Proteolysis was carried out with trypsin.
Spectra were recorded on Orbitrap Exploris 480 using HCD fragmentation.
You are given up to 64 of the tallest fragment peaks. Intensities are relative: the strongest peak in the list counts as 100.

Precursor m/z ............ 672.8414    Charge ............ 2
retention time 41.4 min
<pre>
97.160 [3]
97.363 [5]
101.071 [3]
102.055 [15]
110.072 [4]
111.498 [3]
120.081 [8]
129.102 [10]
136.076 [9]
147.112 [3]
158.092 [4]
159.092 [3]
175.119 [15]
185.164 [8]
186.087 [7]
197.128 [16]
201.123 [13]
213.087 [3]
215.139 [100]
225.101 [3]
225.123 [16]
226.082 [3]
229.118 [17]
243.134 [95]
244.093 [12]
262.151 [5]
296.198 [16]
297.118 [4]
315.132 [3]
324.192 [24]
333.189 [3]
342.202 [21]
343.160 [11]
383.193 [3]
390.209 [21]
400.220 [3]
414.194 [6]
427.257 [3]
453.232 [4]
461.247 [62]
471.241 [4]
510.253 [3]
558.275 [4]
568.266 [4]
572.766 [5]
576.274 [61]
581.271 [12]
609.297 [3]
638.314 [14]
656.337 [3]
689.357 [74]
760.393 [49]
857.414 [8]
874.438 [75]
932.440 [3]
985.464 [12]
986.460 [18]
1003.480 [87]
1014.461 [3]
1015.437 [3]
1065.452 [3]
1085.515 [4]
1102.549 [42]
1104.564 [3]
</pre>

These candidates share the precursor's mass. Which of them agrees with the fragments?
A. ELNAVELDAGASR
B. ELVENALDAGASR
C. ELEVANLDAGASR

(B)
Counting the matched b and y ions gives 10 for A, 14 for B and 12 for C.

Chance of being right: 99%
Assignments: a1+ (102.055), y1-NH3+ (158.092), y1+ (175.119), internal NA (186.087), internal VE-CO (201.123), a2+ (215.139), b2-H2O+ (225.123), internal EN-H2O (226.082), internal VE (229.118), b2+ (243.134), internal EN (244.093), y2+ (262.151), internal ENA-H2O (297.118), internal ENA (315.132), b3-H2O+ (324.192), y3+ (333.189), b3+ (342.202), internal VEN (343.160), y4+ (390.209), b4-H2O+ (453.232), y5+ (461.247), b4+ (471.241), b5-NH3+ (568.266), y6+ (576.274), b6-H2O+ (638.314), y7+ (689.357), y8+ (760.393), y9-NH3+ (857.414), y9+ (874.438), y10-H2O+ (985.464), y10-NH3+ (986.460), y10+ (1003.480), y11-NH3+ (1085.515), y11+ (1102.549)